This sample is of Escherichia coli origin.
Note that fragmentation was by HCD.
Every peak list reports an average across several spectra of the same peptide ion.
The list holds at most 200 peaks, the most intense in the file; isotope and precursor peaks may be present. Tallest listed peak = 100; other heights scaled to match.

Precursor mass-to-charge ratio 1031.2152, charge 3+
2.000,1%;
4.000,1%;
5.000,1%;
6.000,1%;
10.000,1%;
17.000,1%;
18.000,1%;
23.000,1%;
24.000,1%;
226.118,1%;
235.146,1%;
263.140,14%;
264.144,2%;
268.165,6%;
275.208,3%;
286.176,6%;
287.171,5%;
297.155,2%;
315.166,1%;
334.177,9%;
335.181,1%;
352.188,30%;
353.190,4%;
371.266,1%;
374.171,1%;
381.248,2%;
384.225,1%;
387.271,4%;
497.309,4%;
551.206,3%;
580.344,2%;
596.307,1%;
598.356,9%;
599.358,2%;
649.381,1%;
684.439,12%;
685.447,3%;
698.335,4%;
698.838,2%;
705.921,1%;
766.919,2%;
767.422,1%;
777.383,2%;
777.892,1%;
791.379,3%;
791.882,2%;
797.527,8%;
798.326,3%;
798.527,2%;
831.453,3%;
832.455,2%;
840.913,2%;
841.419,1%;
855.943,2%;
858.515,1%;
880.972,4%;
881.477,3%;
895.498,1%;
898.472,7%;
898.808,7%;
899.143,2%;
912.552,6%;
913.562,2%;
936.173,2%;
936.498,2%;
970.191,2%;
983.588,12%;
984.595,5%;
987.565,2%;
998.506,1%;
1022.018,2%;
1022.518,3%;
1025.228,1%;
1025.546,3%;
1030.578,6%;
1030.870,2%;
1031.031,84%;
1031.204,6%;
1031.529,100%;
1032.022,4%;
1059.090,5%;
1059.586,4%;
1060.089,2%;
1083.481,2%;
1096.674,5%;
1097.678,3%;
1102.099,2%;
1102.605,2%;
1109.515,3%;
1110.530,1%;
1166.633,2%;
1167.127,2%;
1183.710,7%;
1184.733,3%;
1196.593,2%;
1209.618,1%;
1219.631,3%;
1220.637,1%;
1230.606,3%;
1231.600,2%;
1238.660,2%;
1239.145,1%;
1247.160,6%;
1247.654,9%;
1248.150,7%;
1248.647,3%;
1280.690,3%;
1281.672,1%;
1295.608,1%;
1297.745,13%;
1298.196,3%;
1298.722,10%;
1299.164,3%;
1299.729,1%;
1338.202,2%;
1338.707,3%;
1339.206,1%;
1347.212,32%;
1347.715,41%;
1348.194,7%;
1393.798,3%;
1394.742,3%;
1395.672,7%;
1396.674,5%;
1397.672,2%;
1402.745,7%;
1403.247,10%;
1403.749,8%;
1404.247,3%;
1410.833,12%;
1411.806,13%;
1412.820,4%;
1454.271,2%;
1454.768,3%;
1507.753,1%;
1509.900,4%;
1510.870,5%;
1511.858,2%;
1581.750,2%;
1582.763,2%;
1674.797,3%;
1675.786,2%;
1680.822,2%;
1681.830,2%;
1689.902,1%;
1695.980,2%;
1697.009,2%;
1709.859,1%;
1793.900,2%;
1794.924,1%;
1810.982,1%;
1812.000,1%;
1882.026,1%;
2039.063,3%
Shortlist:
#1 TGKPITPEAENAADWVLN(+0.98)SLADLPQAIKK | 99%
Modifications: deamidation on N18; Calculated mass: 3090.6237 Da; Matched intensity: 25%; Backbone bonds with an ion: 17 of 28; Taxon: Escherichia coli; Order not shown by the fragments: T1-K3, P7-A9, E10-A12, A13-D14, P24-I27
Fragment annotation:
* 1411.806 = y13
* 684.439 = y6
* 983.588 = y9
* 1298.722 = y12
* 598.356 = b6
* 797.527 = y7
* 1395.672 = b14
* 1183.710 = y11
* 1031.204 = precursor³⁺
* 912.552 = y8
* 287.171 = b3
* 1096.674 = y10
* 984.595 = y9+i
* 1396.674 = b14+i
* 1510.870 = y14
* 497.309 = b5
* 1412.820 = y13+i
* 698.335 = b14²⁺
* 275.208 = y2
* 1393.798 = y13-H2O
* 685.447 = y6+i
* 791.379 = b15²⁺
* 1025.546 = precursor-NH3³⁺
* 1097.678 = y10+i
* 1184.733 = y11+i
* 1680.822 = b16
* 798.527 = y7+i
* 791.882 = b15²⁺+i
* 1238.660 = y23-H2O²⁺
* 297.155 = internal PQA
* 1681.830 = b16+i
* 913.562 = y8+i
* 698.838 = b14²⁺+i
* 1581.750 = b15
* 599.358 = b6+i
* 840.913 = b16²⁺
* 580.344 = b6-H2O
* 1793.900 = b17
* 1511.858 = y14+i
* 1582.763 = b15+i
* 1397.672 = b14+2i
* 1025.228 = precursor-H2O³⁺
* 371.266 = y3-NH3
* 841.419 = b16²⁺+i
* 1794.924 = b17+i
* 1239.145 = y23-NH3²⁺
* 1299.729 = y12+i
* 1209.618 = b12
* 895.498 = b9
* 596.307 = b12-H2O²⁺
* 998.506 = b19²⁺
* 384.225 = b4